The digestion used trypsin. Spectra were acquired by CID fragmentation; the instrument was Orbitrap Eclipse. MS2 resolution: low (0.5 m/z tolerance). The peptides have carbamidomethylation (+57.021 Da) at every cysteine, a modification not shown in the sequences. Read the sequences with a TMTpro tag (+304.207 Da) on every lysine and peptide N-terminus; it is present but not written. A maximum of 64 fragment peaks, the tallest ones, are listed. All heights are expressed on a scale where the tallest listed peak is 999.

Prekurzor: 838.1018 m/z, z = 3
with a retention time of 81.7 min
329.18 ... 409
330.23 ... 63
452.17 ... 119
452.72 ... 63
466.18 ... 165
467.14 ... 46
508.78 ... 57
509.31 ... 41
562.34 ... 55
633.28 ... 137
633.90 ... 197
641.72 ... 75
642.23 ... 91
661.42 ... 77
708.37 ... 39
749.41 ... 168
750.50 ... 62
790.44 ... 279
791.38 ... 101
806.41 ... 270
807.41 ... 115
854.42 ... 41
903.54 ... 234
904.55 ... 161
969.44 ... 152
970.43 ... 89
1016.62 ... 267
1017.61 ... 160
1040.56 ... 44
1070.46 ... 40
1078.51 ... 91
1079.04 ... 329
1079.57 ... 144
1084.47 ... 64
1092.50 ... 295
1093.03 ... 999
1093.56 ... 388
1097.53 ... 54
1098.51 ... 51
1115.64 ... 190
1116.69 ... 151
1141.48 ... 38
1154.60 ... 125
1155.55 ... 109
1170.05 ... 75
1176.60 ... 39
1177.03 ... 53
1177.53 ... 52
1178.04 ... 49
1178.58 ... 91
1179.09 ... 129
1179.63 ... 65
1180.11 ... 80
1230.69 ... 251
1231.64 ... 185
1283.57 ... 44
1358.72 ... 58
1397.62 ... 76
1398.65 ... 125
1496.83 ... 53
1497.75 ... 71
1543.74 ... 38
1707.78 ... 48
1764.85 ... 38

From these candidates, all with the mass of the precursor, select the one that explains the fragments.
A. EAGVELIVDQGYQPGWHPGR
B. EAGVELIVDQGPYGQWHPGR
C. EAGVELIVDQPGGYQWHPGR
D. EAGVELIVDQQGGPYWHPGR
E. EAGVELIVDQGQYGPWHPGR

Choice E (EAGVELIVDQGQYGPWHPGR). Matched b and y ions: 19 for A, 18 for B, 17 for C, 19 for D and 22 for E.

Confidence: 99%
Explained peaks: 329.18 -> y3; 466.18 -> y4; 467.14 -> y4 13C; 508.78 -> b7^2; 562.34 -> b3; 642.23 -> y11^2; 661.42 -> b4; 708.37 -> b11^2; 749.41 -> y6; 750.50 -> y6 13C; 790.44 -> b5; 791.38 -> b5 13C; 806.41 -> y7; 807.41 -> y7 13C; 854.42 -> b13^2; 903.54 -> b6; 904.55 -> b6 13C; 969.44 -> y8; 970.43 -> y8 13C; 1016.62 -> b7; 1017.61 -> b7 13C; 1079.57 -> y9-H2O; 1093.03 -> b17^2; 1097.53 -> y9; 1115.64 -> b8; 1116.69 -> b8 13C; 1154.60 -> y10; 1155.55 -> y10 13C; 1170.05 -> b19^2; 1230.69 -> b9; 1231.64 -> b9 13C; 1358.72 -> b10; 1397.62 -> y12; 1496.83 -> y13; 1543.74 -> b12